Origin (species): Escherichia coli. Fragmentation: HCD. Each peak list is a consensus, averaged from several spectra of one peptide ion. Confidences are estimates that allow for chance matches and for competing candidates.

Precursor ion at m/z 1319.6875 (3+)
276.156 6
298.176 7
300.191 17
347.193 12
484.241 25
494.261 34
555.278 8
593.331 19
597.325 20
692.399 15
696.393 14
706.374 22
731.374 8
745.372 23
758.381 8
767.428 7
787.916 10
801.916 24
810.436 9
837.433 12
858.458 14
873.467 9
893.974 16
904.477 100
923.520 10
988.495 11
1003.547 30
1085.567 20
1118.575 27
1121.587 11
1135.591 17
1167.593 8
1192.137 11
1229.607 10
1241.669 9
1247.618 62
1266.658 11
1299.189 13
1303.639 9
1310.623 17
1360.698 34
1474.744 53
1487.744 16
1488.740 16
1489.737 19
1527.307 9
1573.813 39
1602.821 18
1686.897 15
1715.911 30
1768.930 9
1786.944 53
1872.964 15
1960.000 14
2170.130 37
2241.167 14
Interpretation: SLVSDDKKDTGTIEIIAPLSGEIVN[Deamidated]IEDVPDVVFAEK - 0.99
Mods: deamidation on N25
Formula: C175H286N40O63
Calculated monoisotopic mass: 3956.0405 Da
Intensity explained: 65%
Protein match: PTS system glucose-specific EIIA component (crr, P69783)
Protein's organism: Escherichia coli
Order not fixed by the main ion series: S1-V3, S4-K7, T10-T12, P18-E22, I26-E27, P30-D31, E36-K37
Fragment matches: 276.156 is y2; 347.193 is y3; 494.261 is y4; 593.331 is y5; 692.399 is y6; 904.477 is y8; 1003.547 is y9; 1118.575 is y10; 1121.587 is y21(2+); 300.191 is b3; 745.372 is b7; 873.467 is b8; 988.495 is b9; 1247.618 is b12; 1360.698 is b13; 1489.737 is b14; 1602.821 is b15; 801.916 is b15(2+); 1715.911 is b16; 858.458 is b16(2+); 1786.944 is b17; 893.974 is b17(2+); 1135.591 is b22(2+); 1192.137 is b23(2+); 1241.669 is b24(2+); 1299.189 is b25(2+); 1527.307 is b29(2+); 484.241 is b5-H2O; 1229.607 is b12-H2O; 1768.930 is b17-H2O; 298.176 is internal PLS; 597.325 is internal PLSGEI